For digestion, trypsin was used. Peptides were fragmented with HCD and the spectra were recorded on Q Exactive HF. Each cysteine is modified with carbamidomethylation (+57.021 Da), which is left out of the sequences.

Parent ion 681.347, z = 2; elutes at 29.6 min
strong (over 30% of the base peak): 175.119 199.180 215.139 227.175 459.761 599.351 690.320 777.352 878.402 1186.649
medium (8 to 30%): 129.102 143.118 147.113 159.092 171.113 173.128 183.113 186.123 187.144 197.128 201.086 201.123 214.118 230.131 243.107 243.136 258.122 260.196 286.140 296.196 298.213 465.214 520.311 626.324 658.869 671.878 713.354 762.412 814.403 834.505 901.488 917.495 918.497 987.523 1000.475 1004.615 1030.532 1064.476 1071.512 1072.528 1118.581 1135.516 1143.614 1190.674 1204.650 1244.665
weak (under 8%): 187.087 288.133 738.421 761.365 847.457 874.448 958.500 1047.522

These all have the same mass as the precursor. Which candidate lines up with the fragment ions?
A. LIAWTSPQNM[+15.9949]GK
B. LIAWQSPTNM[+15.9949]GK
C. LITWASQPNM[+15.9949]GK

Answer: A (LIAWTSPQNM[+15.9949]GK). The number of matched b and y ions is 9 for A, 7 for B and 6 for C.

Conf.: 99%
Peak identities: 129.102 is y1-H2O+ | 147.113 is y1+ | 159.092 is immonium W | 186.123 is y2-H2O+ | 199.180 is a2+ | 227.175 is b2+ | 286.140 is int TSP | 298.213 is b3+ | 465.214 is y4+ | 626.324 is y6-CH4SO+ | 690.320 is y6+ | 713.354 is y7-CH4SO+ | 777.352 is y7+ | 814.403 is y8-CH4SO+ | 878.402 is y8+ | 1064.476 is y9+ | 1135.516 is y10+